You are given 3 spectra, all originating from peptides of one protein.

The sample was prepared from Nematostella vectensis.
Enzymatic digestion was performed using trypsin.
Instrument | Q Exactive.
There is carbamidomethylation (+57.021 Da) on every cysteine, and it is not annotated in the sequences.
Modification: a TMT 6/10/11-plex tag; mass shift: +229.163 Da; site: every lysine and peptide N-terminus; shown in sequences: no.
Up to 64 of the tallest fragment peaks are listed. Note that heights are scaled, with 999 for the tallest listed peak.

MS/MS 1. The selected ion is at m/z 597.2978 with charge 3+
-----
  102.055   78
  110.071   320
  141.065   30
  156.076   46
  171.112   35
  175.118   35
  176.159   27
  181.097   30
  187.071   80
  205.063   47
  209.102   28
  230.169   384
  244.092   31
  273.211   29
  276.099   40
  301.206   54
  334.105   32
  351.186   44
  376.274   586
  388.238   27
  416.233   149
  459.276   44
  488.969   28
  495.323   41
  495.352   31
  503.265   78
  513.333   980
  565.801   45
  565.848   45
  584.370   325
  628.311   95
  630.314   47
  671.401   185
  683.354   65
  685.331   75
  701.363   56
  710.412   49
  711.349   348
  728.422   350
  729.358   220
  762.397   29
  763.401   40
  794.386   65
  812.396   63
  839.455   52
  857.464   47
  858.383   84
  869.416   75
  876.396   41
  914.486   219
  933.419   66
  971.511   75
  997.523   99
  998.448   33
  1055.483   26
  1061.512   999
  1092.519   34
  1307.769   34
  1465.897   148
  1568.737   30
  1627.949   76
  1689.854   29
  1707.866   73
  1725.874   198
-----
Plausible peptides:
1. ADDPTM(+15.99)GEGSAHK (prob. 99%)
Explained peaks: {"102.06": "imm E", "110.07": "imm H", "187.07": "int(GE)", "205.06": "int(M(+15.99)G)", "209.10": "int(AH)", "230.17": "cleaved tag", "244.09": "int(GEG)", "273.21": "a1", "301.21": "b1", "334.11": "int(M(+15.99)GE)", "376.27": "y1", "388.24": "a2", "416.23": "b2", "495.32": "y2-H2O", "503.27": "a3", "513.33": "y2", "584.37": "y3", "628.31": "b4", "630.31": "y10²⁺", "671.40": "y4", "701.36": "a5", "710.41": "y5-H2O", "711.35": "b5-H2O", "728.42": "y5", "729.36": "b5", "812.40": "b6-CH4SO", "839.46": "y6-H2O", "857.46": "y6", "858.38": "b6-H2O", "869.42": "b7-CH4SO", "876.40": "b6", "914.49": "y7", "933.42": "b7", "997.52": "y8-CH4SO", "1055.48": "b9-CH4SO", "1061.51": "y8"}

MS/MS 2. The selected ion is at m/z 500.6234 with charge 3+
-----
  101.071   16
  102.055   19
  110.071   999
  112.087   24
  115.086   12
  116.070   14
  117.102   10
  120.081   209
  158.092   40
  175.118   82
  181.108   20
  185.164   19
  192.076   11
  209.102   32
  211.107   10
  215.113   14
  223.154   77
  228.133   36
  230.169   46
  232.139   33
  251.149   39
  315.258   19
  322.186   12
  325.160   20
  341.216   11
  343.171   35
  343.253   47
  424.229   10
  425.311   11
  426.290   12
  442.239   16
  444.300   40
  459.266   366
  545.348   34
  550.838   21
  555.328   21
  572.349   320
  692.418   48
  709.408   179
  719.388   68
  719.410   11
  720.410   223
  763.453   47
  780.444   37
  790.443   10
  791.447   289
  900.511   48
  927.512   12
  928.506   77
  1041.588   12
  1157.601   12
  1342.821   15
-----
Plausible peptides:
1. LTEFAHIVQGR (prob. 99%)
Explained peaks: {"101.07": "imm Q", "102.06": "imm E", "110.07": "imm H", "112.09": "imm R-NH3", "120.08": "imm F", "158.09": "y1-NH3", "175.12": "y1", "181.11": "int(AH-CO)", "209.10": "int(AH)", "215.11": "y2-NH3", "223.15": "int(HI-CO)", "228.13": "int(VQ)", "230.17": "cleaved tag", "232.14": "y2", "251.15": "int(HI)", "315.26": "a1", "322.19": "int(AHI)", "341.22": "int(IVQ)", "343.17": "y3-NH3", "343.25": "b1", "426.29": "b2-H2O", "442.24": "y4-NH3", "444.30": "b2", "459.27": "y4", "545.35": "a3", "555.33": "b3-H2O", "572.35": "y5", "692.42": "a4", "709.41": "y6", "720.41": "b4", "763.45": "a5", "780.44": "y7", "791.45": "b5", "900.51": "a6", "927.51": "y8", "928.51": "b6", "1041.59": "b7", "1157.60": "y10"}

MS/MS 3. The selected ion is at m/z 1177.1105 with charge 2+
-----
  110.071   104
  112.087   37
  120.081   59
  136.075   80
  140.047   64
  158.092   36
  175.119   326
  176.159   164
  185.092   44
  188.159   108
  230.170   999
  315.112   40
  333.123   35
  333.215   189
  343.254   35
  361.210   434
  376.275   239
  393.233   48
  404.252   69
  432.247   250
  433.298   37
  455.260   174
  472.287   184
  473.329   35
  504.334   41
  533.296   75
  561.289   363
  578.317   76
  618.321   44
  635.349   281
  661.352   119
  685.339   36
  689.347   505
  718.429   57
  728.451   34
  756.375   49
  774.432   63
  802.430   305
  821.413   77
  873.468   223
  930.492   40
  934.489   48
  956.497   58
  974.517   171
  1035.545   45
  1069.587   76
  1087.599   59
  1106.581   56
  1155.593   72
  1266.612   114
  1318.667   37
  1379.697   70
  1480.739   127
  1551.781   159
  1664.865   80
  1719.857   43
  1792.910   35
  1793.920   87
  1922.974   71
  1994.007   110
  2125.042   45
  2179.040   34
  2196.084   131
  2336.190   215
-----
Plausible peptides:
1. MAEQLATLCATLGEYPSIR (prob. 99%)
Explained peaks: {"112.09": "imm R-NH3", "136.08": "imm Y", "158.09": "y1-NH3", "175.12": "y1", "185.09": "int(PS)", "230.17": "cleaved tag", "315.11": "int(CAT-H2O)", "333.12": "int(CAT)", "333.22": "a1", "361.21": "b1", "404.25": "a2", "432.25": "b2", "455.26": "y4-NH3", "472.29": "y4", "533.30": "a3", "561.29": "b3", "618.32": "y5-NH3", "635.35": "y5", "661.35": "a4", "689.35": "b4", "774.43": "a5", "802.43": "b5", "821.41": "y7", "873.47": "b6", "934.49": "y8", "956.50": "b7-H2O", "974.52": "b7", "1035.55": "y9", "1069.59": "b8-H2O", "1087.60": "b8", "1106.58": "y10", "1266.61": "y11", "1318.67": "b10", "1379.70": "y12", "1480.74": "y13", "1551.78": "y14", "1664.87": "y15", "1792.91": "y16"}

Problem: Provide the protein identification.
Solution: Syntaxin binding protein 1 (NEMVEDRAFT_v1g98056, A7RYS1).

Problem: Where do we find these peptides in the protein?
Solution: MAEQLATLCATLGEYPSIR (140-158), LTEFAHIVQGR (166-176), ADDPTMGEGSAHK (182-194).

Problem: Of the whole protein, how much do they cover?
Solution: The peptides cover 43 of the 545 residues, i.e. 8%.